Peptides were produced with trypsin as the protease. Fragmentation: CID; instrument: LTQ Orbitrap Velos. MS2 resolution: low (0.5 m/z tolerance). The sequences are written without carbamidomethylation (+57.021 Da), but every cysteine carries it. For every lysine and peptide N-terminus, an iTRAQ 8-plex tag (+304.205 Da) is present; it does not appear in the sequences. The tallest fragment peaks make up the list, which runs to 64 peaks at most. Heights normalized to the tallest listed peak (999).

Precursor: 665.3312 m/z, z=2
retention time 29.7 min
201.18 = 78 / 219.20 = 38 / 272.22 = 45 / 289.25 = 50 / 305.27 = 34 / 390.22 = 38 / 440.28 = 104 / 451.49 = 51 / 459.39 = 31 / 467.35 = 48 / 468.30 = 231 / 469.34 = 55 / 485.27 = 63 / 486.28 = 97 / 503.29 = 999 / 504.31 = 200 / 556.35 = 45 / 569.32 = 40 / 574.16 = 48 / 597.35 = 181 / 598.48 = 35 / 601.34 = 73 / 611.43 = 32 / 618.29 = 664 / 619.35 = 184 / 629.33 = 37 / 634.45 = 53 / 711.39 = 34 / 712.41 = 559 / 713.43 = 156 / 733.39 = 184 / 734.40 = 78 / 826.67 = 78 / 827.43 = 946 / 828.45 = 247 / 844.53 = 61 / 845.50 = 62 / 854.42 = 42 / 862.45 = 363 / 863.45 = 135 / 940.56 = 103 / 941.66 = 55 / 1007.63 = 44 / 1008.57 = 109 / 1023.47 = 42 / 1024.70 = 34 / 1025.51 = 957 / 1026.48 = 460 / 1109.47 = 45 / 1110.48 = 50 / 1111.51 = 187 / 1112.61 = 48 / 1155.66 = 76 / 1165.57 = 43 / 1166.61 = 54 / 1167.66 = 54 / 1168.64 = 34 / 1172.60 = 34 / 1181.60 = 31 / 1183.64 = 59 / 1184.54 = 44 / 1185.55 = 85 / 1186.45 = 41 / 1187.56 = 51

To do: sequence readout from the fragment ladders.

The precursor at m/z 665.3312 with charge 2+ has a neutral mass of 1328.648 Da.

y ladder, starting at 19.018 for water plus a proton, read from the C-terminus:
y2 289.25: +270.23 = a gap (could be N + R, in either order)
y3 390.22: +100.97 = T
y4 503.29: +113.07 = L/I
y5 618.29: +115.00 = D
y6 733.39: +115.10 = D
y7 862.45: +129.06 = E
How far from the last y ion to MH+? 467.21 = Y with the terminal +304.21

We read the b series from the N-terminus, starting from a proton (1.007):
b1 468.30: +467.29 = Y with the terminal +304.21
b2 597.35: +129.05 = E
b3 712.41: +115.06 = D
b4 827.43: +115.02 = D
b5 940.56: +113.13 = L/I
b7 1155.66: +215.10 = a gap (could be N + T, or Q + S, in either order)
From the final b ion to the full peptide (MH+, water subtracted): 155.98 = R

b 1155.66 plus y 289.25 differs from the neutral mass plus two protons by 114.25 = N

With a calculated mass of 1328.652 Da, YEDDITNR is the matched peptide. The masses do not tell L from I, so that choice is not read from the ladders.

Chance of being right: 0.99
Matched peaks:
289.25,y2
390.22,y3
503.29,y4
618.29,y5
733.39,y6
862.45,y7
468.30,b1
597.35,b2
712.41,b3
827.43,b4
940.56,b5
1155.66,b7
272.22,y2-17
485.27,y4-18
486.28,y4-17
601.34,y5-17
845.50,y7-17
1023.47,b6-18
440.28,a1
569.32,a2
469.34,b1 M+1
504.31,y4 M+1
598.48,b2 M+1
619.35,y5 M+1
713.43,b3 M+1
734.40,y6 M+1
828.45,b4 M+1
863.45,y7 M+1
941.66,b5 M+1